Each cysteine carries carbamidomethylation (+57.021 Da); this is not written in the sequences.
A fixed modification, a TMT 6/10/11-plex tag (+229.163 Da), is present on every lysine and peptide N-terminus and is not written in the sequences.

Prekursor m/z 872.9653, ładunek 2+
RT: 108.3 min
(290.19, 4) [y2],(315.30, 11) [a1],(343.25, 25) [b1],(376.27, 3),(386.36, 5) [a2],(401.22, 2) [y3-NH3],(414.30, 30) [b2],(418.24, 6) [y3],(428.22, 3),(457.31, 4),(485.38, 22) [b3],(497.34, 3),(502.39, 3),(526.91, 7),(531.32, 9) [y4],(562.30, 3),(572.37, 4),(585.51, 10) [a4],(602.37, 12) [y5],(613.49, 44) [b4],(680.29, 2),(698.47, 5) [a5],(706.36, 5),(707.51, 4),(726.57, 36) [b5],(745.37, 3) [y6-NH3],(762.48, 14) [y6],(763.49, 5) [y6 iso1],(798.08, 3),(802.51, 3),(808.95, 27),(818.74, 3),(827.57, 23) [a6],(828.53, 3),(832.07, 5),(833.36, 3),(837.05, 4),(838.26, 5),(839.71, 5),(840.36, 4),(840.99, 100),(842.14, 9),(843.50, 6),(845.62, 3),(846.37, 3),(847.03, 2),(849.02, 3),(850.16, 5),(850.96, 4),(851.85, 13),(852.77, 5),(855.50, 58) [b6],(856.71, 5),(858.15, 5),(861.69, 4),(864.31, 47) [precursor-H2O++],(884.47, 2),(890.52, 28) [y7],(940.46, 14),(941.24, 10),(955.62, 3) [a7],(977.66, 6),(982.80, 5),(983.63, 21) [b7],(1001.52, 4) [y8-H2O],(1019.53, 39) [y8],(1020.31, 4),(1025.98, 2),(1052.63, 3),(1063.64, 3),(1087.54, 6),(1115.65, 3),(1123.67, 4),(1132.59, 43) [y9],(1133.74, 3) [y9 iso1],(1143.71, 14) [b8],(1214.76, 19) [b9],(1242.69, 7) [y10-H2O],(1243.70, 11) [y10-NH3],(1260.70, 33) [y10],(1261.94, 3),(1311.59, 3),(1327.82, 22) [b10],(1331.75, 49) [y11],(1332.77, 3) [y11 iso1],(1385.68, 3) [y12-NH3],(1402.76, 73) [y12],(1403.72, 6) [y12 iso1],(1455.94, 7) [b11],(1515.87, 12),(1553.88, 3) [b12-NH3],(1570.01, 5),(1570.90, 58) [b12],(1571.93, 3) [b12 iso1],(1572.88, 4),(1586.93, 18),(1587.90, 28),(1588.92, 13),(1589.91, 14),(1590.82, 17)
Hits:
  LAAQLEQCALQDR, firm
Formula: C70[13C]4H126N21[15N]O24S
Monoisotopic mass: 1743.9141 Da
Intensity explained: 65%
Backbone bonds with an ion: 12 of 12
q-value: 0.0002
Protein match: Proline/serine-rich coiled-coil protein 1 (PSRC1, Q6PGN9)

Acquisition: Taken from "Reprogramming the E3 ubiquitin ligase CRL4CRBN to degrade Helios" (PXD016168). The material is from Homo sapiens. Sample details: run type: fraction series; strain: Jurkat; material: cells; health: T-cell acute lymphoblastic leukemia cell line; time: 4 hours; tmt channels: vehicle (DMSO) x3, ALV1 1 µM, ALV2 1 µM; fraction: 16. The proteins had been digested by trypsin. Spectra were recorded on Orbitrap Fusion Lumos using CID fragmentation. Fragment m/z values are accurate only to about 0.5.